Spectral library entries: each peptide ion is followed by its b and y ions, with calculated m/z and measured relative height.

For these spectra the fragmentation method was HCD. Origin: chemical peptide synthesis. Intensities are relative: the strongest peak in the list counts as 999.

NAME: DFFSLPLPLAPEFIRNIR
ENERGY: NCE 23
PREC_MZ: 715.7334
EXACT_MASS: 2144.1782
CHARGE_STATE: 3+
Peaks
1) 263.103/70 <b2>
2) 410.171/27 <b3>
3) 497.203/31 <b4>
4) 610.287/35 <b5>
5) 663.388/31 <y11++>
6) 768.456/999 <y13++>
7) 824.998/82 <y14++>
8) 868.515/105 <y15++>
9) 942.049/71 <y16++>
$$$$

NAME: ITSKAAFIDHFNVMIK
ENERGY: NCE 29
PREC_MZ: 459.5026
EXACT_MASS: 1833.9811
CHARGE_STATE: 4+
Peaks
1) 147.113/634 <y1>
2) 215.139/167 <b2>
3) 260.197/332 <y2>
4) 391.237/158 <y3>
5) 444.742/367 <y7++>
6) 449.235/21 <b12+++>
7) 490.306/83 <y4>
8) 502.255/268 <y8++>
9) 511.946/287 <y13+++>
10) 540.957/317 <y14+++>
11) 558.797/212 <y9++>
12) 574.640/999 <y15+++>
13) 604.349/194 <y5>
14) 616.327/48 <b11++>
15) 632.331/343 <y10++>
16) 667.850/378 <y11++>
17) 673.349/147 <b12++>
18) 703.368/988 <y12++>
19) 719.409/85 <b7>
20) 722.883/43 <b13++>
21) 751.417/391 <y6>
22) 767.416/265 <y13++>
23) 810.932/80 <y14++>
24) 888.476/191 <y7>
25) 1003.503/227 <y8>
26) 1116.587/48 <y9>
$$$$

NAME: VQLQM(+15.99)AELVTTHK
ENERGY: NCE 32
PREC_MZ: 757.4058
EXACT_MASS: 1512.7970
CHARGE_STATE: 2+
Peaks
1) 147.113/105 <y1>
2) 228.134/999 <b2>
3) 284.172/178 <y2>
4) 341.218/202 <b3>
5) 385.219/132 <y3>
6) 486.267/395 <y4>
7) 585.336/214 <y5>
8) 587.300/49 <y10++>
9) 643.842/108 <y11++>
10) 698.420/163 <y6>
11) 707.872/41 <y12++>
12) 816.392/40 <b7>
13) 827.462/170 <y7>
14) 898.499/300 <y8>
15) 1028.544/57 <b9>
16) 1045.535/306 <y9>
17) 1173.593/132 <y10>
18) 1286.677/264 <y11>
$$$$

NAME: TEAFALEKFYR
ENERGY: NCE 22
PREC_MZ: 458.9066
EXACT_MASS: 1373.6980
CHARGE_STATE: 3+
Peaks
1) 175.119/4 <y1>
2) 231.098/167 <b2>
3) 243.129/2 <y3++>
4) 302.135/15 <b3>
5) 307.176/5 <y4++>
6) 338.182/5 <y2>
7) 371.698/5 <y5++>
8) 428.240/18 <y6++>
9) 449.203/2 <b4>
10) 463.758/60 <y7++>
11) 485.251/21 <y3>
12) 520.240/3 <b5>
13) 537.293/108 <y8++>
14) 572.811/999 <y9++>
15) 613.346/18 <y4>
16) 633.324/2 <b6>
17) 637.332/189 <y10++>
18) 742.388/18 <y5>
19) 762.367/1 <b7>
20) 855.472/12 <y6>
21) 926.509/12 <y7>
22) 1073.578/1 <y8>
$$$$

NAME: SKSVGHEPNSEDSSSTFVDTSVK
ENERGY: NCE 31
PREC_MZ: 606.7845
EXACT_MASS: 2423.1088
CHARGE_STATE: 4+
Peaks
1) 147.113/162 <y1>
2) 216.134/167 <b2>
3) 246.181/65 <y2>
4) 303.166/41 <b3>
5) 324.682/66 <y6++>
6) 333.213/77 <y3>
7) 363.182/91 <b7++>
8) 398.216/127 <y7++>
9) 423.190/76 <b12+++>
10) 434.261/291 <y4>
11) 448.740/44 <y8++>
12) 452.201/44 <b13+++>
13) 468.730/51 <b9++>
14) 510.222/56 <b15+++>
15) 512.246/111 <b10++>
16) 549.288/763 <y5>
17) 576.768/128 <b11++>
18) 596.315/107 <b6>
19) 634.281/520 <b12++>
20) 648.356/999 <y6>
21) 677.797/322 <b13++>
22) 721.313/226 <b14++>
23) 725.358/279 <b7>
24) 764.829/92 <b15++>
25) 795.425/715 <y7>
26) 815.353/110 <b16++>
27) 888.887/55 <b17++>
28) 896.472/229 <y8>
29) 983.504/87 <y9>
$$$$

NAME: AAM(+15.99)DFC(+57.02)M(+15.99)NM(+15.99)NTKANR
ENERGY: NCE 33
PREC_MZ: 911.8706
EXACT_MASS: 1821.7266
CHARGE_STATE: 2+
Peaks
1) 143.081/159 <b2>
2) 175.119/235 <y1>
3) 289.162/599 <y2>
4) 290.117/130 <b3>
5) 360.199/999 <y3>
6) 405.144/204 <b4>
7) 488.294/384 <y4>
8) 589.342/193 <y5>
9) 703.385/465 <y6>
10) 709.802/178 <y11++>
11) 1271.529/203 <y10>
$$$$

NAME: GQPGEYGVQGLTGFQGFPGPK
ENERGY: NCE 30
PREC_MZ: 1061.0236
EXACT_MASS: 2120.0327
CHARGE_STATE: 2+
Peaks
1) 147.113/16 <y1>
2) 186.087/133 <b2>
3) 244.166/123 <y2>
4) 283.140/9 <b3>
5) 301.187/68 <y3>
6) 340.162/11 <b4>
7) 398.240/999 <y4>
8) 469.204/51 <b5>
9) 545.308/79 <y5>
10) 602.330/179 <y6>
11) 632.267/50 <b6>
12) 667.349/7 <y13++>
13) 689.289/18 <b7>
14) 730.388/90 <y7>
15) 788.357/77 <b8>
16) 826.925/6 <y16++>
17) 877.457/53 <y8>
18) 891.446/7 <y17++>
19) 916.416/19 <b9>
20) 934.478/229 <y9>
21) 968.484/484 <y19++>
22) 973.437/8 <b10>
23) 1035.526/293 <y10>
24) 1086.521/9 <b11>
25) 1148.610/84 <y11>
26) 1205.631/380 <y12>
27) 1333.690/228 <y13>
28) 1391.659/8 <b14>
29) 1432.758/47 <y14>
30) 1489.780/168 <y15>
31) 1652.843/58 <y16>
32) 1838.907/7 <y18>
33) 1935.960/9 <y19>
$$$$